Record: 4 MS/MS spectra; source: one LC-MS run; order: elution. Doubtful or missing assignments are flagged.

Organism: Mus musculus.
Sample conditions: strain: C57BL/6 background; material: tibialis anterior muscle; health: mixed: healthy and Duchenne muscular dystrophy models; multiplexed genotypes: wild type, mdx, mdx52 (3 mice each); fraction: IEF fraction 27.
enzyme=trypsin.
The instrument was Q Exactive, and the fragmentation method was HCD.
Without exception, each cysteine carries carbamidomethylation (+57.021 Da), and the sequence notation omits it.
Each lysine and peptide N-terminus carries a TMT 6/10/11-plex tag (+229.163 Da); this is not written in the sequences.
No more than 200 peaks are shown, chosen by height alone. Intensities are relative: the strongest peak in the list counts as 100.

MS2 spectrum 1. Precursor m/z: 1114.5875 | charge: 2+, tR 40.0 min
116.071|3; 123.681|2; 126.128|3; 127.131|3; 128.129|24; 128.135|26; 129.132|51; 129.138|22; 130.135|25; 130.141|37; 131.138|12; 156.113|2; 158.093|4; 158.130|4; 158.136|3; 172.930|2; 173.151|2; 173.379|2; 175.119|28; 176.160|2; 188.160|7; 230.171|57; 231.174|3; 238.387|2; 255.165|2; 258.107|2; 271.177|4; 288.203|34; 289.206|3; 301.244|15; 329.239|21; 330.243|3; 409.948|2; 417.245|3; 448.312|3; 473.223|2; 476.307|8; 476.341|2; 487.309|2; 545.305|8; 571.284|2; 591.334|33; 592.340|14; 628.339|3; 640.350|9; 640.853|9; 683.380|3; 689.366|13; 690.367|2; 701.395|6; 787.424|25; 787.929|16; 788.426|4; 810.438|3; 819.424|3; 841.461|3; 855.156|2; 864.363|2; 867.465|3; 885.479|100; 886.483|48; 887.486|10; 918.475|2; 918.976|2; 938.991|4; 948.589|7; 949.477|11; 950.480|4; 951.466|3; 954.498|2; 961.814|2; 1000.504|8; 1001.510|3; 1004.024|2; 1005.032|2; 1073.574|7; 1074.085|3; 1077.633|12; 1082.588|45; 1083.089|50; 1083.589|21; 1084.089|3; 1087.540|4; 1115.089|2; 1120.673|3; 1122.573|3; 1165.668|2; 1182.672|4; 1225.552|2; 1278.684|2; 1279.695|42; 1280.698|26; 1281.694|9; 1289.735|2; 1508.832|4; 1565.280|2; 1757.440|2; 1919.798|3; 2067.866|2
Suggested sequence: VFDKESN[Deamidated]GTVM[Oxidation]GAELR
Probability: 90%
Cleavages seen: 10 of 15; Protein's organism: Mus musculus
Ions assigned: 885.479 y9-CH4SO, 230.171 whole tag, 129.132 reporter ion, 1083.089 parent-CH4SO^2 isotope, 886.483 y9-CH4SO isotope, 1082.588 parent-CH4SO^2, 1279.695 b7, 130.141 reporter ion, 288.203 y2, 591.334 b3, 175.119 y1, 1280.698 b7 isotope, 128.135 reporter ion, 130.135 reporter ion, 787.424 y13-CH4SO^2, 128.129 reporter ion, 129.138 reporter ion, 329.239 b1, 1083.589 parent-CH4SO^2 2nd isotope, 787.929 y13-CH4SO^2 isotope, 301.244 a1, 592.340 b3 isotope, 689.366 int(DKES), 131.138 reporter ion, 1077.633 b5, 949.477 y9, 887.486 y9-CH4SO 2nd isotope, 1281.694 b7 2nd isotope, 1000.504 y10-CH4SO, 476.307 b2, 545.305 y5, 948.589 b4, 158.093 y1-NH3, 788.426 y13-CH4SO^2 2nd isotope, 950.480 y9 isotope, 1087.540 y11-CH4SO, 271.177 y2-NH3, 1084.089 parent-CH4SO^2 3rd isotope, 127.131 reporter ion, 628.339 y6-CH4SO, 289.206 y2 isotope, 1001.510 y10-CH4SO isotope, 417.245 y3, 231.174 whole tag isotope, 448.312 a2, 126.128 reporter ion, 819.424 y13^2, 330.243 b1 isotope, 258.107 int(GAE), 690.367 int(DKES) isotope

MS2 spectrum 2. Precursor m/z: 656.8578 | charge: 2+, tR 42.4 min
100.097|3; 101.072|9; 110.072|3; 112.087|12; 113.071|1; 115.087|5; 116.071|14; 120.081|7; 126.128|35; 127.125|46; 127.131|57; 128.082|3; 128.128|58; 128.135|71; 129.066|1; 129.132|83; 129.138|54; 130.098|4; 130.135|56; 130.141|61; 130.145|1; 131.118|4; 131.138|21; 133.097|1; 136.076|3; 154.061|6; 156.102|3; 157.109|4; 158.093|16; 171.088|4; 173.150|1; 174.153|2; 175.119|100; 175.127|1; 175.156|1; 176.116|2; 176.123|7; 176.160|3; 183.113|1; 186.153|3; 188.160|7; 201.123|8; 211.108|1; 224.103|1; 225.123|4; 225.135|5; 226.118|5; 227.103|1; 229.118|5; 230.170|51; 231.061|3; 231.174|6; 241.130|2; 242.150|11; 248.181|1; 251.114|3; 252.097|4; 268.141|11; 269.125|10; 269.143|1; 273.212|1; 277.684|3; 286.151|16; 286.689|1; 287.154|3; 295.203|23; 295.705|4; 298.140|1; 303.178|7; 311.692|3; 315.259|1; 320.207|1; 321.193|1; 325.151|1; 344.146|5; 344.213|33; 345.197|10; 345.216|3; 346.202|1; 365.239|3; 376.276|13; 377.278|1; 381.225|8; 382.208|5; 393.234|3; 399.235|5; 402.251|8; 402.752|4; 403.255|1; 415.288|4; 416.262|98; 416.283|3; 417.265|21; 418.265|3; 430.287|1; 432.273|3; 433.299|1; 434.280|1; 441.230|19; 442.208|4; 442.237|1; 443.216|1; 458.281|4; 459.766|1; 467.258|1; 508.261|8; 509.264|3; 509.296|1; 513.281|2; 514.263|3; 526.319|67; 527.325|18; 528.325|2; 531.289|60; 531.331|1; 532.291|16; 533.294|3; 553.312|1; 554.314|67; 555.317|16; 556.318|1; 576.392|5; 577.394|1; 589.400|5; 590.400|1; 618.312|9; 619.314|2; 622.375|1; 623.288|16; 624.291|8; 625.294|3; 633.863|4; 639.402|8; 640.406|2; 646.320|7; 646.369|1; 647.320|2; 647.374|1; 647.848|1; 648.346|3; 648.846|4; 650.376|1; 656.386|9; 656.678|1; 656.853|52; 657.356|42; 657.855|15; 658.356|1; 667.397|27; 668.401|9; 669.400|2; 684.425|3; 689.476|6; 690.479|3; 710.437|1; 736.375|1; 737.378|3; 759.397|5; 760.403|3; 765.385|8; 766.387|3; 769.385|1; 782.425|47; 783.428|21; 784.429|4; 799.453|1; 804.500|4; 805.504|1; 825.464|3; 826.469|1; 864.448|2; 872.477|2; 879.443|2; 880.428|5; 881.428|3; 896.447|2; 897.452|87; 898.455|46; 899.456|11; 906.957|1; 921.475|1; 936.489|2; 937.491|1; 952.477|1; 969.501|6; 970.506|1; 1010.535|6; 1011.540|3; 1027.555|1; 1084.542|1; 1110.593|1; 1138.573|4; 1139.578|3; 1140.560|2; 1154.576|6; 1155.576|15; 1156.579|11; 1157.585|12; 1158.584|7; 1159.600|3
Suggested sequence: D[Dehydrated]NLIDDLQR
Probability: 85%
Not ruled out: other 15%
Cleavages seen: 7 of 8; Protein's organism: Mus musculus
Ions assigned: 175.119 y1, 416.262 y3, 897.452 b6, 129.132 reporter ion, 128.135 reporter ion, 554.314 b3, 526.319 a3, 130.141 reporter ion, 531.289 y4, 128.128 reporter ion, 127.131 reporter ion, 130.135 reporter ion, 129.138 reporter ion, 656.853 parent^2, 230.170 whole tag, 782.425 b5, 127.125 reporter ion, 898.455 b6 isotope, 657.356 parent^2 isotope, 126.128 reporter ion, 667.397 b4, 417.265 y3 isotope, 783.428 b5 isotope, 131.138 reporter ion, 441.230 b2, 527.325 a3 isotope, 286.151 y2-NH3, 532.291 y4 isotope, 555.317 b3 isotope, 158.093 y1-NH3, 657.855 parent^2 2nd isotope, 112.087 Imm-R-NH3, 899.456 b6 2nd isotope, 242.150 int(LQ), 101.072 Imm-Q, 668.401 b4 isotope, 201.123 int(ID-CO), 639.402 a4, 646.320 y5, 303.178 y2, 1010.535 b7, 969.501 y8-NH3, 231.174 whole tag isotope, 344.146 int(IDD), 399.235 y3-NH3, 229.118 int(ID), 759.397 y6, 880.428 b6-NH3, 157.109 y1-H2O, 784.429 b5 2nd isotope, 648.846 parent-NH3^2 isotope, 1011.540 b7 isotope, 514.263 y4-NH3, 231.061 int(DD), 418.265 y3 2nd isotope, 533.294 y4 2nd isotope, 760.403 y6 isotope, 881.428 b6-NH3 isotope, 287.154 y2-NH3 isotope, 648.346 parent-NH3^2, 879.443 b6-H2O, 669.400 b4 2nd isotope, 647.320 y5 isotope, 872.477 y7, 640.406 a4 isotope, 513.281 y4-H2O, 528.325 a3 2nd isotope, 647.848 parent-H2O^2, 556.318 b3 2nd isotope, 650.376 b4-NH3, 970.506 y8-NH3 isotope, 658.356 parent^2 3rd isotope, 442.237 b2 isotope, 130.145 reporter ion

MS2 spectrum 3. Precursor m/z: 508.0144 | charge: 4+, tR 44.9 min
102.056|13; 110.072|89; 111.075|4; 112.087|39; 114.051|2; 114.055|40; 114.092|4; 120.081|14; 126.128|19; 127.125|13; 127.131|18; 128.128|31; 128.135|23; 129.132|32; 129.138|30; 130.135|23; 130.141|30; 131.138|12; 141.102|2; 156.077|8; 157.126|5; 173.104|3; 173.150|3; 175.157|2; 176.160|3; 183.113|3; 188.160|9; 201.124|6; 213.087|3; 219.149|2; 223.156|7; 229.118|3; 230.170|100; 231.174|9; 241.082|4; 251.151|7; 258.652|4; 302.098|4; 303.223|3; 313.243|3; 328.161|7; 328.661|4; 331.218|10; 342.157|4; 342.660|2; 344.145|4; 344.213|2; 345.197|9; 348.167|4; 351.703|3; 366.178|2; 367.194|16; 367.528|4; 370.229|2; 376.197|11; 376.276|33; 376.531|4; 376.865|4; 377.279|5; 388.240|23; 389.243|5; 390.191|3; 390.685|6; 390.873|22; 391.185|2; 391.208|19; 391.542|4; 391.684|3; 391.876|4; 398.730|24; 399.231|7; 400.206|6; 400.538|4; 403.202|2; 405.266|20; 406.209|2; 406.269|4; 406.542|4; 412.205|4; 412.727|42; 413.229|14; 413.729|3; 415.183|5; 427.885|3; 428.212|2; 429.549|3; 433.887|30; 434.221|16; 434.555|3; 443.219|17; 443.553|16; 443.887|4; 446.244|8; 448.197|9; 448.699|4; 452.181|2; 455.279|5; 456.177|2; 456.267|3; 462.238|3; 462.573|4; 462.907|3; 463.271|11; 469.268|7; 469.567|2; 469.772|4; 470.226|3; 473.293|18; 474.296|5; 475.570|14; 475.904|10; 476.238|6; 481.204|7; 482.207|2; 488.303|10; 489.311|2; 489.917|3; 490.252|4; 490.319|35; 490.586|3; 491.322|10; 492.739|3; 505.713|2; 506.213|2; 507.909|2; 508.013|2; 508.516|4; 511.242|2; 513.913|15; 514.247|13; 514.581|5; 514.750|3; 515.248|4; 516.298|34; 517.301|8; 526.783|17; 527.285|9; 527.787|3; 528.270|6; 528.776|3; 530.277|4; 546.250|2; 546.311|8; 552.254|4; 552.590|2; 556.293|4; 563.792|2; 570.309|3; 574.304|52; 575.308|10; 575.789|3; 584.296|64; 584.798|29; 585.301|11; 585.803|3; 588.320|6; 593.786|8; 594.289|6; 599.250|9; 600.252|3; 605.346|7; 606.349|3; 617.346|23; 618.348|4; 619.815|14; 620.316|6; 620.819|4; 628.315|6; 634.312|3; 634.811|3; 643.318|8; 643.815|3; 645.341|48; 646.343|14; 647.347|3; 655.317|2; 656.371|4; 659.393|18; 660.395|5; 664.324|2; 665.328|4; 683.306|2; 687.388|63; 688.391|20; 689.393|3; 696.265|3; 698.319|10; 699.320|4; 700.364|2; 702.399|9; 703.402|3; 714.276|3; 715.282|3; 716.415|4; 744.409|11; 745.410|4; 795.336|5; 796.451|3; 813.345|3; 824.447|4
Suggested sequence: TGQEVVFVAEPDNK plus a calcium ion in place of two protons (+37.947 Da), site not determined
Probability: 90%
Protein's organism: Mus musculus
Ions assigned: 230.170 whole tag, 645.341 b4, 490.319 y2, 516.298 b3, 376.276 y1, 129.132 reporter ion, 128.128 reporter ion, 130.141 reporter ion, 129.138 reporter ion, 128.135 reporter ion, 388.240 b2, 130.135 reporter ion, 617.346 a4, 126.128 reporter ion, 473.293 y2-NH3, 127.131 reporter ion, 646.343 b4 isotope, 120.081 Imm-F, 102.056 Imm-E, 127.125 reporter ion, 131.138 reporter ion, 744.409 b5, 331.218 b1, 488.303 a3, 491.322 y2 isotope, 231.174 whole tag isotope, 702.399 y4, 517.301 b3 isotope, 643.318 y9^2, 593.786 y8^2, 605.346 y3, 594.289 y8^2 isotope, 588.320 y3-NH3, 628.315 b4-NH3, 377.279 y1 isotope, 474.296 y2-NH3 isotope, 389.243 b2 isotope, 745.410 b5 isotope, 716.415 a5, 618.348 a4 isotope, 643.815 y9^2 isotope, 351.703 y4^2, 303.223 a1, 647.347 b4 2nd isotope, 634.811 y9-NH3^2, 703.402 y4 isotope, 634.312 y9-H2O^2, 606.349 y3 isotope, 511.242 y7-H2O^2, 370.229 b2-H2O, 508.013 parent^4, 489.311 a3 isotope

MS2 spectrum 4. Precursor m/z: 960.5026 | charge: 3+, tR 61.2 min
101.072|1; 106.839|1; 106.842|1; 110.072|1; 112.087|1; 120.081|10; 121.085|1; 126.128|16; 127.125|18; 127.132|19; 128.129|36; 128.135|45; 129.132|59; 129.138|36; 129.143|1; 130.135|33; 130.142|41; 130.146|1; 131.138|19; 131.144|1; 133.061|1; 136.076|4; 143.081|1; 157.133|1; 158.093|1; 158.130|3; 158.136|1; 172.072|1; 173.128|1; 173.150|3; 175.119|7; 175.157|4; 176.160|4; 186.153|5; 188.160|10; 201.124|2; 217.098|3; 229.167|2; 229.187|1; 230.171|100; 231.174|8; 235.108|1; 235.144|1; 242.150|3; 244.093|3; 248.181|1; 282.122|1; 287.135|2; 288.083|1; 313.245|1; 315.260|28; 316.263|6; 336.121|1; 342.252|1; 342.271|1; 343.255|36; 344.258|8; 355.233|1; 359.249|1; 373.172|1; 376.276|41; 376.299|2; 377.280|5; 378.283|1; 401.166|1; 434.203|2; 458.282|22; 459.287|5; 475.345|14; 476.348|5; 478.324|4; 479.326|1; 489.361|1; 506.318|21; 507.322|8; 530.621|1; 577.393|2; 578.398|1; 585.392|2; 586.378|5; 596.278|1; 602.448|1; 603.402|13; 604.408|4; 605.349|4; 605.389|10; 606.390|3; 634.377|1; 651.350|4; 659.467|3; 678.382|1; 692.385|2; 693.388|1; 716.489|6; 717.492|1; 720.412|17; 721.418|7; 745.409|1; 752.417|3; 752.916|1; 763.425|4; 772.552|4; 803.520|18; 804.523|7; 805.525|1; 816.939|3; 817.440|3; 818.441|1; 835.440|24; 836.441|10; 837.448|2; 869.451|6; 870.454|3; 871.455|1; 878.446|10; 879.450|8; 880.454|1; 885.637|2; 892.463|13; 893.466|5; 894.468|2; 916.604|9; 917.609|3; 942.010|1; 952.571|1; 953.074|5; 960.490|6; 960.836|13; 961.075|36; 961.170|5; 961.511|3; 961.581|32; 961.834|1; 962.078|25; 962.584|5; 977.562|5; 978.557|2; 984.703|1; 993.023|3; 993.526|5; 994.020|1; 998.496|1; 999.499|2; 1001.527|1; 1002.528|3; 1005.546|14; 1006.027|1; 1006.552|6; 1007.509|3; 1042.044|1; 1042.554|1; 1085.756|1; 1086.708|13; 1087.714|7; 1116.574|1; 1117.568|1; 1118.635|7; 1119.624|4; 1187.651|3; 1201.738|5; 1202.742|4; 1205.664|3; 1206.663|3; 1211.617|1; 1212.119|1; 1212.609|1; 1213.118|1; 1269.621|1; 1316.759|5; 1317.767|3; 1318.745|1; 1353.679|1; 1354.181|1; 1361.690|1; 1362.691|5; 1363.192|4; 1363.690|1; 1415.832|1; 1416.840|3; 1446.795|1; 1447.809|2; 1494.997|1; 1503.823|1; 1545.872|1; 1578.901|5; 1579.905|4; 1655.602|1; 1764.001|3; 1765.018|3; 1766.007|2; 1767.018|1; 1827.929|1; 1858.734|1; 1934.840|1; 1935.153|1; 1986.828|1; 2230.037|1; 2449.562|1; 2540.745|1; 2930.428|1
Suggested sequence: unidentified